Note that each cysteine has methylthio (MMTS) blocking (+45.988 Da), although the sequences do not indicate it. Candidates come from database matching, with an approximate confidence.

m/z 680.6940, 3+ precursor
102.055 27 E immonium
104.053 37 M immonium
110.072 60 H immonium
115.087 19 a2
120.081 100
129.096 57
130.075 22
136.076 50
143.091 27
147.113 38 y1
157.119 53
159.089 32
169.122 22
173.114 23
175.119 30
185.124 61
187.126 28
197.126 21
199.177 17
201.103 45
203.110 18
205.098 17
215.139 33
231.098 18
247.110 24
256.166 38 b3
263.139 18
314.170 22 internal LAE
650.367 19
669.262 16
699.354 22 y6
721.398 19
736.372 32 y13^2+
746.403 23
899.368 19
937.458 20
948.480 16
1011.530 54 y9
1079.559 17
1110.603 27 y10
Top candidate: AALAEITEMVAQLHGNMIK
Chance of being right: 90%
Alternative assignments: none
Mods: none
Molecular formula: C88H150N24O27S2
Precursor mass error: +2.8 ppm
Share of listed intensity explained: 30%
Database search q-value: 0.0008
Source protein: FERM, ARHGEF and pleckstrin domain-containing protein 1 (FARP1, A0A8V0XWJ1)
Position in protein: 775-793
Protein's organism: Gallus gallus
Neutral mass: 2039.060 Da
Stretches of unproven order: A1-L3, A4-I6, T7-M9, A11-L13, H14-I18

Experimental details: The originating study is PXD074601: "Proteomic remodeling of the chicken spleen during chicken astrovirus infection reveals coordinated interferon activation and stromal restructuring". Organism of origin: Gallus gallus. Protein digestion was performed with trypsin. Tandem mass spectra were obtained on Q Exactive.